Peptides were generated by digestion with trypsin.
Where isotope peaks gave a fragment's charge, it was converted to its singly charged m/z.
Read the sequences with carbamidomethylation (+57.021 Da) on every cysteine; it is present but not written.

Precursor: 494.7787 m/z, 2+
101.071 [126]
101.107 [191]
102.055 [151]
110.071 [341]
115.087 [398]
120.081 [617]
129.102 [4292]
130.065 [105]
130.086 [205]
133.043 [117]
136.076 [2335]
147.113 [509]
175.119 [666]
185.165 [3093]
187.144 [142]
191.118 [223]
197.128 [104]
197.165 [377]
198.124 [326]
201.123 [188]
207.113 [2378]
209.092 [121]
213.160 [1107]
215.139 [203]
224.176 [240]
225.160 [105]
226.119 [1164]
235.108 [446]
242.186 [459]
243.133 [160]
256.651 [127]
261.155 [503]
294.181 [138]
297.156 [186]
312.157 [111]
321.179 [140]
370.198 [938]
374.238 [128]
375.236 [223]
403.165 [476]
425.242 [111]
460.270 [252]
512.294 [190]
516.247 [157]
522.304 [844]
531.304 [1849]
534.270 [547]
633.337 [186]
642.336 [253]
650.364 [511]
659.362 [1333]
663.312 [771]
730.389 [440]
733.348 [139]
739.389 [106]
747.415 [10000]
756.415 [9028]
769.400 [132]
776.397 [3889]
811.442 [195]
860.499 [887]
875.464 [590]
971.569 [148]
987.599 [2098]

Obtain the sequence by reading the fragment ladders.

Given a precursor m/z of 494.7787 and a charge of 2+, the neutral mass equals 987.543 Da.

y ladder (C-terminus first), start = water + proton (19.018):
y1 147.113: +128.095 = K
y2 261.155: +114.042 = N
y3 374.238: +113.083 = L/I
y4 534.270: +160.032 = C(+57.02)
y5 663.312: +129.042 = E
y6 776.397: +113.085 = L/I
y7 875.464: +99.067 = V
Gap from the last y ion to MH+: 113.09 = L/I

Match: LVLECINK, calculated mass 987.542 Da. Caveat: nothing in these steps tells L from I.

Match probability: 99%
Peak assignments:
imm. K: 101.107
imm. E: 102.055
y1-H2O+: 129.102
y1-NH3+: 130.086
imm. C(cam): 133.043
y1+: 147.113
a2+: 185.165
b2+: 213.160
y2+: 261.155
y3+: 374.238
y4+: 534.270
y5+: 663.312
y6+: 776.397
y7+: 875.464